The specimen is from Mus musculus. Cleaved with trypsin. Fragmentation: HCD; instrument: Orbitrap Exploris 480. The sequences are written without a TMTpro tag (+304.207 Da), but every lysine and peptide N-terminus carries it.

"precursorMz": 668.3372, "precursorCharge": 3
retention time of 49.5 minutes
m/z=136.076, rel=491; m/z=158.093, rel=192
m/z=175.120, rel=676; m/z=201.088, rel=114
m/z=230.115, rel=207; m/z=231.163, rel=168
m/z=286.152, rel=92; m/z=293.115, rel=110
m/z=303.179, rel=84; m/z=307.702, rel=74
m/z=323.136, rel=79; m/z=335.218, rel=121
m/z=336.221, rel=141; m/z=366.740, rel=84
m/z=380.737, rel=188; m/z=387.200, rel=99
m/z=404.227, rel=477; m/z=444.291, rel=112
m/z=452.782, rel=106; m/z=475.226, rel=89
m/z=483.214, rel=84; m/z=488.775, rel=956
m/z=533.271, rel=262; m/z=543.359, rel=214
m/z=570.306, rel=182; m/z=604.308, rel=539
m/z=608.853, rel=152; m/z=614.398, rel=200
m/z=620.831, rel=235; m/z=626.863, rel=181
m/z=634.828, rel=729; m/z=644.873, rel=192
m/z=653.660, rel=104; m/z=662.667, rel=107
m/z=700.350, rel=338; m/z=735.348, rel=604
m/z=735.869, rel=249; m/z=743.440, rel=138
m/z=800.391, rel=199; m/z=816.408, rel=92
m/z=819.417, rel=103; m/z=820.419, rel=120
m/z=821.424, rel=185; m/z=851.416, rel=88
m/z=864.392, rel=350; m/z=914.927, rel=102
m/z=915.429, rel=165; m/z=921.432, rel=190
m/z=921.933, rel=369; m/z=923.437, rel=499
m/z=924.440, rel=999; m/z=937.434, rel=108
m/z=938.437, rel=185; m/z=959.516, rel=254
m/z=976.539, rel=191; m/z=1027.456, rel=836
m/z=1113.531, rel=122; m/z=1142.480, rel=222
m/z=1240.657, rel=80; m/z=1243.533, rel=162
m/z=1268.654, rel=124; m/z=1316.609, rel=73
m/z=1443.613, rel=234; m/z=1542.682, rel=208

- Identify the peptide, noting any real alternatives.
  RVAETDYEMAETQR - firm, 99%

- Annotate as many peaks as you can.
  {"y1": 175.12, "y2": 303.18, "y3": 404.23, "y4": 533.27, "y5": 604.31, "y6": 735.35, "y7": 864.39, "y8": 1027.46, "y9": 1142.48, "y10": 1243.53, "y12": 1443.61, "y13": 1542.68, "b1^2+": 231.16, "b4^2+": 380.74, "b6": 976.54, "b6^2+": 488.78, "b7^2+": 570.31, "b8": 1268.65, "b8^2+": 634.83, "b9^2+": 700.35, "b10^2+": 735.87, "b11^2+": 800.39, "y1-NH3": 158.09, "y2-NH3": 286.15, "y3-NH3": 387.20, "b2-NH3": 543.36, "b3-NH3": 614.40, "b3-NH3^2+": 307.70, "b4-NH3": 743.44, "b6-NH3": 959.52, "a8": 1240.66, "int(AE)": 201.09, "int(TQ)": 230.12, "int(YE)": 293.12, "immonium Y": 136.08}

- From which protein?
  Neurofibromin PH domain-containing protein (Nf1, Q3TYD2), residues 777 to 790.

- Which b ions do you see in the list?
  b1, b4, b6, b7, b8, b9, b10 and b11.